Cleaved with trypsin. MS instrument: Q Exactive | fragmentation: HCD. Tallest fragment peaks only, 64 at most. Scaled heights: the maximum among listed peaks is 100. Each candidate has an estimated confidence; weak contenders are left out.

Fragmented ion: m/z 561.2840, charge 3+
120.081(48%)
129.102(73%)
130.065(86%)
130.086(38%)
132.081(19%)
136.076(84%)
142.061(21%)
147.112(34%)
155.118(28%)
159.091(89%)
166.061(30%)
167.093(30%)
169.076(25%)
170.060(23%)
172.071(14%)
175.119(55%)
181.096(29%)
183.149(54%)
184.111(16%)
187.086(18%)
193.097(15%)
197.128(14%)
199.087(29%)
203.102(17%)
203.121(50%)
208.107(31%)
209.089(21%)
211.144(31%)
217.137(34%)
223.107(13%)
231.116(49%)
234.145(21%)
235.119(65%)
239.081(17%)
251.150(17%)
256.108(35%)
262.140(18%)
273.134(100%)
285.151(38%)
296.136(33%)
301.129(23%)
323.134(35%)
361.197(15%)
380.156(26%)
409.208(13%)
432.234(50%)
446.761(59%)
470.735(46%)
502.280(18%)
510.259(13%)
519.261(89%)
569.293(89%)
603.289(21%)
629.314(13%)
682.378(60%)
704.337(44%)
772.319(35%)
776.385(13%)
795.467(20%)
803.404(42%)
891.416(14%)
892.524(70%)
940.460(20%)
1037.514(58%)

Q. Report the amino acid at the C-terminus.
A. Arginine, i.e. R.

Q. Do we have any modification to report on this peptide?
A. No, none to report.

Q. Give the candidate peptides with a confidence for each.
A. QPNGYTEPLLHAWR
Confidence: 99%

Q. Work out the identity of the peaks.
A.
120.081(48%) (unknown)
129.102(73%) (unknown)
130.065(86%) (unknown)
130.086(38%) (unknown)
132.081(19%) (unknown)
136.076(84%) (immonium Y)
142.061(21%) (unknown)
147.112(34%) (unknown)
155.118(28%) (unknown)
159.091(89%) (immonium W)
166.061(30%) (unknown)
167.093(30%) (unknown)
169.076(25%) (unknown)
170.060(23%) (unknown)
172.071(14%) (unknown)
175.119(55%) (y(1))
181.096(29%) (unknown)
183.149(54%) (unknown)
184.111(16%) (unknown)
187.086(18%) (unknown)
193.097(15%) (unknown)
197.128(14%) (unknown)
199.087(29%) (unknown)
203.102(17%) (unknown)
203.121(50%) (unknown)
208.107(31%) (b(2)-18)
209.089(21%) (unknown)
211.144(31%) (unknown)
217.137(34%) (unknown)
223.107(13%) (unknown)
231.116(49%) (unknown)
234.145(21%) (unknown)
235.119(65%) (unknown)
239.081(17%) (unknown)
251.150(17%) (unknown)
256.108(35%) (unknown)
262.140(18%) (unknown)
273.134(100%) (unknown)
285.151(38%) (y(4)^2)
296.136(33%) (unknown)
301.129(23%) (unknown)
323.134(35%) (b(3)-17)
361.197(15%) (y(2))
380.156(26%) (b(4)-17)
409.208(13%) (unknown)
432.234(50%) (y(3))
446.761(59%) (y(7)^2)
470.735(46%) (unknown)
502.280(18%) (y(8)-18^2)
510.259(13%) (unknown)
519.261(89%) (unknown)
569.293(89%) (y(4))
603.289(21%) (unknown)
629.314(13%) (unknown)
682.378(60%) (y(5))
704.337(44%) (unknown)
772.319(35%) (b(7)-18)
776.385(13%) (unknown)
795.467(20%) (y(6))
803.404(42%) (unknown)
891.416(14%) (unknown)
892.524(70%) (y(7))
940.460(20%) (unknown)
1037.514(58%) (unknown)

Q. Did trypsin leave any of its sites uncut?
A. No.

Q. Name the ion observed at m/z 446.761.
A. The m/z 446.761 peak is y(7)^2, meaning the last 7 residues (PLLHAWR), charge 2+.

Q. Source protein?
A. Malate synthase G (glcB, P37330), residues 703 to 716.